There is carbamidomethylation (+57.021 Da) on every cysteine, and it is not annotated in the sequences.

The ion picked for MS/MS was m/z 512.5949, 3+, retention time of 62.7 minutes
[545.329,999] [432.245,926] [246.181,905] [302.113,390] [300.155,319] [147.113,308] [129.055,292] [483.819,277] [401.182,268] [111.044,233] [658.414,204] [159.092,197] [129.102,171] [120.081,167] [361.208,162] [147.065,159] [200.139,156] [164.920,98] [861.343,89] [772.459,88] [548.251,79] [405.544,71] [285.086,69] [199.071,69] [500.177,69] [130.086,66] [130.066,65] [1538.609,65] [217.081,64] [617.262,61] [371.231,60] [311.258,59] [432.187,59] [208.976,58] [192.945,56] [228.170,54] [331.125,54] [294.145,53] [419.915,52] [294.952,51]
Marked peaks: 147.113 y1 | 246.181 y2 | 361.208 y3 | 432.245 y4 | 545.329 y5 | 658.414 y6 | 772.459 y7 | 302.113 b2 | 401.182 b3 | 548.251 b4 | 129.102 y1-H2O | 130.086 y1-NH3 | 228.170 y2-H2O | 861.343 b7-NH3 | 199.071 SE-H2O internal | 217.081 SE internal | 300.155 LAD internal | 331.125 SEN internal | 120.081 F immonium | 159.092 W immonium
ID: WDVFSENLLADVK
ID confidence: 0.99
Mods: none
Matched intensity: 73%
Bonds covered: 10 of 12
From protein: Syntaxin-11 (STX11, O75558)
Location: 186-198
Organism: Homo sapiens
Residues whose order the peaks leave open: W1-D2, S5-E6

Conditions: Species of origin: Homo sapiens. Digest: trypsin. Fragment ions were generated by HCD.